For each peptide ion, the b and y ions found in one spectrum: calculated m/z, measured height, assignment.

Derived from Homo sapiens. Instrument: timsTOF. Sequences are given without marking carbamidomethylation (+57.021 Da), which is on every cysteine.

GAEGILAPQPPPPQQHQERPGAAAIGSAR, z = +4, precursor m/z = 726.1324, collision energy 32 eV
1145.5936=81 y_22++
1033.0380=73 y_20++
1031.5520=8 b_11
984.5115=61 y_19++
935.9852=59 y_18++
887.4588=78 y_17++
870.4792=35 y_10
838.9324=100 y_16++
837.4465=40 b_9
710.8738=56 y_14++
709.3879=42 b_8
612.3351=90 b_7
541.2980=76 b_6
503.2936=91 y_5
428.2140=91 b_5
315.1299=42 b_4

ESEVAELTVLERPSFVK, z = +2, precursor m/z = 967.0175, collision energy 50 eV
1417.8049=17 y_12
1288.7623=100 y_11
1175.6783=39 y_10
1074.6306=48 y_9
975.5622=75 y_8
862.4781=66 y_7
859.4044=68 b_8
758.3567=10 b_7
733.4355=57 y_6
645.2726=53 b_6
577.3344=71 y_5
516.2300=43 b_5
445.1929=43 b_4
346.1245=66 b_3

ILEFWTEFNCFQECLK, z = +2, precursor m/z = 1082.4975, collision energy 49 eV
1475.6294=23 y_11
1245.5391=86 y_9
1098.4707=62 y_8
1066.5244=40 b_8
984.4277=27 y_7
919.4560=27 b_7
824.3971=45 y_6
790.4134=54 b_6
689.3657=41 b_5
677.3287=41 y_5
549.2701=23 y_4
503.2864=18 b_4
356.2180=100 b_3
260.1969=61 y_2

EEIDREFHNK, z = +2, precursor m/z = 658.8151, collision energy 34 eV
1058.5377=67 y_8
1056.4745=56 b_8
945.4537=78 y_7
919.4156=47 b_7
830.4268=52 y_6
772.3472=72 b_6
643.3046=62 b_5
545.2831=82 y_4
398.2146=45 y_3
372.1765=22 b_3
261.1557=100 y_2

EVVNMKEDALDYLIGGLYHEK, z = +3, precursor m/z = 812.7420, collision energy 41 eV
1491.7842=14 y_13
1244.5828=5 b_11
1192.6361=5 y_10
1145.5566=41 b_20++
1129.5558=45 b_10
1029.5728=51 y_9
1016.4717=16 b_9
945.4346=32 b_8
932.4780=40 y_16++
916.4887=60 y_8
830.4077=48 b_7
803.9092=17 y_14++
803.4046=89 y_7
746.3958=13 y_13++
746.3832=30 y_6
704.3267=40 b_12++
701.3651=52 b_6
689.3617=15 y_5
622.7950=30 b_11++
596.8217=49 y_10++
576.2776=35 y_4
573.2701=23 b_5
508.7395=65 b_9++
458.7480=100 y_8++
442.2296=26 b_4
413.2143=36 y_3
402.2060=29 y_7++
328.1867=82 b_3
229.1183=99 b_2

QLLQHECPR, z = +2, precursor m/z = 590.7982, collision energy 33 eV
939.4465=68 y_7
826.3624=91 y_6
698.3039=92 y_5
561.2449=40 y_4
483.2926=83 b_4
432.2024=84 y_3
355.2340=100 b_3

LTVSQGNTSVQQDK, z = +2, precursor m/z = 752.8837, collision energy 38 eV
1290.6284=28 y_12
1243.6277=42 b_12
1191.5601=58 y_11
1104.5280=73 y_10
976.4694=36 y_9
919.4479=63 y_8
805.4050=77 y_7
801.4101=68 b_8
704.3574=50 y_6
617.3253=83 y_5
529.2980=90 b_5
518.2569=100 y_4
401.2395=85 b_4
390.1983=91 y_3

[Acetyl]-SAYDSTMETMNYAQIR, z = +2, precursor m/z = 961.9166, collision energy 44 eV
1125.5358=37 y_9
996.4931=56 y_8
895.4454=22 y_7
764.4050=12 y_6
650.3621=71 y_5
416.2616=72 y_3
364.1503=81 b_3
288.2030=100 y_2

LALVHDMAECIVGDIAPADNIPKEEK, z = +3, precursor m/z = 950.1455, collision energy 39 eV
1211.6266=31 y_11
1158.5718=98 b_22++
1140.5895=95 y_10
1100.5349=70 y_20++
980.4870=12 b_9
972.4996=31 y_8
854.9235=61 b_16++
851.4444=57 b_8
819.4049=75 b_15++
780.4073=53 b_7
762.8629=96 b_14++
676.8387=10 b_12++
662.8590=59 y_12++
649.3668=84 b_6
630.3457=100 y_5
627.3045=58 b_11++
606.3170=68 y_11++
570.7984=87 y_10++
397.2809=96 b_4

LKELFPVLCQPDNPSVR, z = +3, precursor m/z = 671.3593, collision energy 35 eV
1185.5681=45 y_10
1100.6173=44 b_9
912.4534=48 y_8
827.5026=33 b_7
784.3948=100 y_7
728.4341=81 b_6
687.3420=69 y_6
631.3813=86 b_5
572.3151=29 y_5
458.2722=81 y_4
414.2549=58 b_7++
371.2289=49 b_3
361.2194=10 y_3